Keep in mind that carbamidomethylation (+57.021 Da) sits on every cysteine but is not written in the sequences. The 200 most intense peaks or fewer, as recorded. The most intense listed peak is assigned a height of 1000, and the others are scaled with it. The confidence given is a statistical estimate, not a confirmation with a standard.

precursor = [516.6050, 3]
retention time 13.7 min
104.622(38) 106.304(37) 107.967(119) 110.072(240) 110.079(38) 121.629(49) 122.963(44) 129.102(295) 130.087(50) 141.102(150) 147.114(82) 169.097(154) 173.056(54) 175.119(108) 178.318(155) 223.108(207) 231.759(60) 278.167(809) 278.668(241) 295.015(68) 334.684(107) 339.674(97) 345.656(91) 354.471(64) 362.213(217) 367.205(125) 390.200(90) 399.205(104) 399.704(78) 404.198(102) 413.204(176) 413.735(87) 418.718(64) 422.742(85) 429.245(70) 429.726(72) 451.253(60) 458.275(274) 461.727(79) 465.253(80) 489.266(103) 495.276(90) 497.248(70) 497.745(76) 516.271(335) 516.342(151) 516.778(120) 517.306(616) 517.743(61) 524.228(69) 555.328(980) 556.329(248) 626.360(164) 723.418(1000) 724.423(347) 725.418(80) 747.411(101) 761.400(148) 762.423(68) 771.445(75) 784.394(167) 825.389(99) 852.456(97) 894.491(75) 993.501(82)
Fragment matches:
y7	723.42
y5	555.33
y5++	278.17
y7 isotope	724.42
y4	458.28
y5 isotope	556.33
y5++ isotope	278.67
Imm-H	110.07
y7++	362.21
b3	413.20
y6	626.36
internal-PA	169.10
internal-PA-CO	141.10
b7-CH4SO	761.40
y1	175.12
b7-H2O++	404.20
b7	825.39
y8	852.46
b6-H2O++	339.67
prec-CH4SO+++	495.28
b9	993.50
b8++	461.73
b9++	497.25
Plausible peptides:
1. HM[+15.9949]KPSVEPAPPVSR 0.99
PTMs: oxidation on M2; Calculated mass: 1546.7926 Da; Intensity explained: 57%; Bonds covered: 7 of 13; Source protein: Ribonuclease H1 (RNASEH1, O60930); Position in protein: 117-130; Protein's organism: Homo sapiens; Order not shown by the fragments: H1-K3, P4-V6, P11-S13

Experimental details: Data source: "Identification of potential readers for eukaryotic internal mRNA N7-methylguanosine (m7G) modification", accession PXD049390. Species: Homo sapiens. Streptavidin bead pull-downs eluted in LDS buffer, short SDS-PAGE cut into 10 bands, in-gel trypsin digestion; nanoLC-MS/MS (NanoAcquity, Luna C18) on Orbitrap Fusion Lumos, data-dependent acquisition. The sample: strain: HepG2; material: cell lysate; extract: biotinylated RNA probe streptavidin pull-down; fraction: gel band 07. Digestion was done with trypsin. Note that the instrument was Orbitrap Fusion Lumos.